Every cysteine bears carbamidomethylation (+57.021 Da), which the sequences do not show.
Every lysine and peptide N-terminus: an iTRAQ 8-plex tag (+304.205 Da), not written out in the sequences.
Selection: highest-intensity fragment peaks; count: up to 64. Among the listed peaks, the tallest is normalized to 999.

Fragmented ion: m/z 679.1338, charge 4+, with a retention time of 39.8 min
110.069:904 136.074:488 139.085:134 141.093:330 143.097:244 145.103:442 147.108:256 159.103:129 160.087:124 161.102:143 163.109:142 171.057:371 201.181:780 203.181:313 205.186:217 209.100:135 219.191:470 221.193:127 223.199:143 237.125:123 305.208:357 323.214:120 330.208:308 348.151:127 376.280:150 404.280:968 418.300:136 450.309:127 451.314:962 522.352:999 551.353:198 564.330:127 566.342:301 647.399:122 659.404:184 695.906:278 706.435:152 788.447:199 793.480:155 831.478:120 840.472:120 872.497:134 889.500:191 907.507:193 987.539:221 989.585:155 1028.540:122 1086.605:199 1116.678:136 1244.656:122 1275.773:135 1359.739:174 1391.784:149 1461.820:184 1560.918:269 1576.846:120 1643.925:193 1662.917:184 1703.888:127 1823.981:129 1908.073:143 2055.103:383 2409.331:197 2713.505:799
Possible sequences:
- VFLENVIRDAVTYTEHAK | 99%
PTMs: only the fixed ones
Calculated mass: 2712.5060 Da
Intensity explained: 51%
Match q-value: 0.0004
Assignments: y2 = 522.352, b1 = 404.280, y1 = 451.314, imm. H = 110.069, parent = 2713.505, imm. Y = 136.074, b15 = 2055.103, y3²⁺ = 330.208, b9²⁺ = 695.906, b11 = 1560.918, y4 = 788.447, b2 = 551.353, b5 = 907.507, b12-H2O = 1643.925, y5 = 889.500, y3 = 659.404, b10 = 1461.820, b4 = 793.480, a1 = 376.280, b14-H2O = 1908.073, int(HA) = 209.100, b8 = 1275.773, b12²⁺ = 831.478, y11-H2O = 1576.846

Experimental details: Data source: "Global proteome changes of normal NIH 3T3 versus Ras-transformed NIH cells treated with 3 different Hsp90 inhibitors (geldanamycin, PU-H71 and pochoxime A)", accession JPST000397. This one is from Mus musculus. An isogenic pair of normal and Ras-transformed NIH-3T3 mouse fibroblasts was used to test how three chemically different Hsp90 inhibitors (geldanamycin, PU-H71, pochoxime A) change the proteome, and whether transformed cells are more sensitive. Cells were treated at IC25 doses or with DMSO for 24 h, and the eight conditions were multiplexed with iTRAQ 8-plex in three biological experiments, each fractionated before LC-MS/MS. Cell pellets after 24 h inhibitor or DMSO treatment; tryptic digestion, iTRAQ 8-plex labelling, peptide fractionation, LC-MS/MS on TripleTOF 5600, quantification with ProteinPilot. Sample details: material: cultured fibroblast cells; time: 24 h treatment; medium: DMEM with 10% fetal bovine serum; mixed in run: normal NIH-3T3 and Ras-transformed NIH-3T3 cells treated with vehicle (DMSO), geldanamycin, PU-H71 or pochoxime A. Peptides were generated by digestion with trypsin. The measurements were made on TripleTOF 5600.